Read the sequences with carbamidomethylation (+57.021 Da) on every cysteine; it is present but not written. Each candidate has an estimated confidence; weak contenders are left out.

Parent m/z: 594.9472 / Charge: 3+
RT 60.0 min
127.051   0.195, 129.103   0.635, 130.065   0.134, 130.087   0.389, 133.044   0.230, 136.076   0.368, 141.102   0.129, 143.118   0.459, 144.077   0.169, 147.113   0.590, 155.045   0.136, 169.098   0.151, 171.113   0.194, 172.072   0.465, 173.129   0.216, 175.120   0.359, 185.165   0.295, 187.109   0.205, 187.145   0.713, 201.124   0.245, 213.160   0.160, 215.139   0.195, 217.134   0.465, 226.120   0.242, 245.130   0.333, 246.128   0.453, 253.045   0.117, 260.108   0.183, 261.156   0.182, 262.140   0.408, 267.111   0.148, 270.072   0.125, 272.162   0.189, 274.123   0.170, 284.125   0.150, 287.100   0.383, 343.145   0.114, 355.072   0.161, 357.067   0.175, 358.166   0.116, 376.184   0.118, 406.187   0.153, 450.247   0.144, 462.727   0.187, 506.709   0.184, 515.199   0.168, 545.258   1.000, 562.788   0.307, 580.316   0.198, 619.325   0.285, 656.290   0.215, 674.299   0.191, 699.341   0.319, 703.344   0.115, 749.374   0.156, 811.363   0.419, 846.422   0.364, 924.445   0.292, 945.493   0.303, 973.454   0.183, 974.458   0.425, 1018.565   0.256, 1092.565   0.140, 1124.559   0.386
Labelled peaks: 147.113 is y1 +K, 262.140 is y2 +D, 545.258 is y5 +PGE, 674.299 is y6 +E, 811.363 is y7 +H, 406.187 is y7++, 924.445 is y8 +L, 462.727 is y8++, 1124.559 is y10 +SI, 562.788 is y10++, 619.325 is y11++ +I, 699.341 is y12++ +C, 172.072 is b2 +NG, 287.100 is b3 +D, 129.103 is y1-H2O, 130.087 is y1-NH3, 656.290 is y6-H2O, 155.045 is b2-NH3, 270.072 is b3-NH3, 144.077 is a2, 284.125 is int(EPG), 133.044 is imm C(cam)
First choice: NGDVCISILHEPGEDK (confident)
Molecular formula: C74H119N21O28S
Monoisotopic mass: 1781.8254 Da
Precursor mass error: -3.2 ppm
Source protein: Ubiquitin-conjugating enzyme E2 G1 (UBE2G1, P62253)
Location: 86-101
Measured neutral mass: 1781.820 Da
Order not fixed by the main ion series: N1-G2, S7-I8, P12-E14

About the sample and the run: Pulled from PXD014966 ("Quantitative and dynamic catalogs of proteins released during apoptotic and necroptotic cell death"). Source species: Homo sapiens. Conditions of this sample: time: 3 h; method: label-free. The protease here was trypsin. The peptide ions were fragmented by HCD.